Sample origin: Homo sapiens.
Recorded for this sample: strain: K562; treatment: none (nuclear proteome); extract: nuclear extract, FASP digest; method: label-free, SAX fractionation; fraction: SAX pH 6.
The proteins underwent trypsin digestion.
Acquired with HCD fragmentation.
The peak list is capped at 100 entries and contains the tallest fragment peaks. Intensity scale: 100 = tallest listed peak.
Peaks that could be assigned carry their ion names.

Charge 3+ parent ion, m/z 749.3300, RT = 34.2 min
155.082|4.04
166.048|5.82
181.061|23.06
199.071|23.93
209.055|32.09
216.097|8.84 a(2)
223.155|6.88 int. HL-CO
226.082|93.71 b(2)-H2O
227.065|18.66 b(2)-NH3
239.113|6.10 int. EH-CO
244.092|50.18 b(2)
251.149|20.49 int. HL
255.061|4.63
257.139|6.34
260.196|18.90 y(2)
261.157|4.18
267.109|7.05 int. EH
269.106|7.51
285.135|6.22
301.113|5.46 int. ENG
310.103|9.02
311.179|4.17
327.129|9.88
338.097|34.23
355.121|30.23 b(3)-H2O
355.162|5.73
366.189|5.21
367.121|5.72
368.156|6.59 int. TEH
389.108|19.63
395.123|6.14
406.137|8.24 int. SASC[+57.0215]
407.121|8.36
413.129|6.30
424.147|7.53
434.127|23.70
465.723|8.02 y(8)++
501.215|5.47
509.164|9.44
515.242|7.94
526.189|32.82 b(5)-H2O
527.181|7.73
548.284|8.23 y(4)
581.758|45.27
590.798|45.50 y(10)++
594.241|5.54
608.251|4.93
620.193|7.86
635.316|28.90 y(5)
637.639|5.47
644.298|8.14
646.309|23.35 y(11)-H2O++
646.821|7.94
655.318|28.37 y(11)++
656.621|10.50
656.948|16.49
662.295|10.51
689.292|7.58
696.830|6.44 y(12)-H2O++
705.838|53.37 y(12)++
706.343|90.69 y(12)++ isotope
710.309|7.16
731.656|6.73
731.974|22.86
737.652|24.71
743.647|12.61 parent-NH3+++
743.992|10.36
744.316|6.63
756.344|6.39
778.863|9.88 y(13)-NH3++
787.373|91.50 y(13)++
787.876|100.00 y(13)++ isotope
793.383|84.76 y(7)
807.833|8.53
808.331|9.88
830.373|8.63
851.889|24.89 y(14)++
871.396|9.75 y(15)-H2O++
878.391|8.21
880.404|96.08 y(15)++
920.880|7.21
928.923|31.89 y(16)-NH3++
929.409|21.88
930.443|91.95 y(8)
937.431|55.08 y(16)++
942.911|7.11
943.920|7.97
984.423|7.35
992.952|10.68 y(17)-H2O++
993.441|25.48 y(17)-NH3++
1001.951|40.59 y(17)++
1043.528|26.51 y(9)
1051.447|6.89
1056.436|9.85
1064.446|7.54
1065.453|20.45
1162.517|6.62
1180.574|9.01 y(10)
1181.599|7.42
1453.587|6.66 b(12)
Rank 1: ENENGEYTEHLHSASC[+57.0215]QIK - 85%; Q[+0.9840]NENGEYTEHLHSASC[+57.0215]QIK - 5%
Mods: carbamidomethylation on C16 | Calculated mass: 2244.9706 Da | Mass error: -1.1 ppm | Bond coverage: 14 of 18 | Observed mass: 2244.968 Da | Stretches of unproven order: E1-N2, S13-A14, C16-Q17, I18-K19